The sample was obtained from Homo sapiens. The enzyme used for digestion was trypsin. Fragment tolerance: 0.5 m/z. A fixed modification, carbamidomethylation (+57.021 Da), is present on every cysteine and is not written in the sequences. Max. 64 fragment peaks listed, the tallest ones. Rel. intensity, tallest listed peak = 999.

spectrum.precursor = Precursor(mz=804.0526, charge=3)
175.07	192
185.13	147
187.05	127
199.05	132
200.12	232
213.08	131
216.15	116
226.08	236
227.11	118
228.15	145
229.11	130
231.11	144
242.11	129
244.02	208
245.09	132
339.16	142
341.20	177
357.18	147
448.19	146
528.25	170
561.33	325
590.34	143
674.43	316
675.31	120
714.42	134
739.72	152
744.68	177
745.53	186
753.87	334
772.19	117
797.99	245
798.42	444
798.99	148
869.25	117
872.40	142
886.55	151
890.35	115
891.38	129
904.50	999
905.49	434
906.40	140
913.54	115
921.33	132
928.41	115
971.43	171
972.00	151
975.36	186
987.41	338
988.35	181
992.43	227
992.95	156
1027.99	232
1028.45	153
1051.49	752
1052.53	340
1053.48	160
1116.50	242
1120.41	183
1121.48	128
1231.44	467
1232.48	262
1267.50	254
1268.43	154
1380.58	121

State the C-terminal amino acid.
R (arginine).

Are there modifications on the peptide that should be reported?
None to report.

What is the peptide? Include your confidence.
AGENRWGTDEDKFTEILCLR (secure)

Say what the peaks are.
[(175.07, "y(1)"), (448.19, "y(3)"), (561.33, "y(4)"), (674.43, "y(5)"), (904.50, "y(7)"), (1051.49, "y(8)"), (590.34, "y(9)++"), (528.25, "b(5)"), (714.42, "b(6)"), (872.40, "b(8)"), (987.41, "b(9)"), (1116.50, "b(10)"), (1231.44, "b(11)"), (753.87, "b(13)++"), (798.42, "precursor-H2O+++"), (675.31, "y(5) M+1"), (905.49, "y(7) M+1"), (988.35, "b(9) M+1"), (1052.53, "y(8) M+1"), (1232.48, "b(11) M+1")]

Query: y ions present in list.
y1, y3, y4, y5, y7, y8 and y9.

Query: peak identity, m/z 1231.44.
m/z 1231.44: b(11), the first 11 residues (AGENRWGTDED), charge 1+.

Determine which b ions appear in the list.
b5, b6, b8, b9, b10, b11 and b13.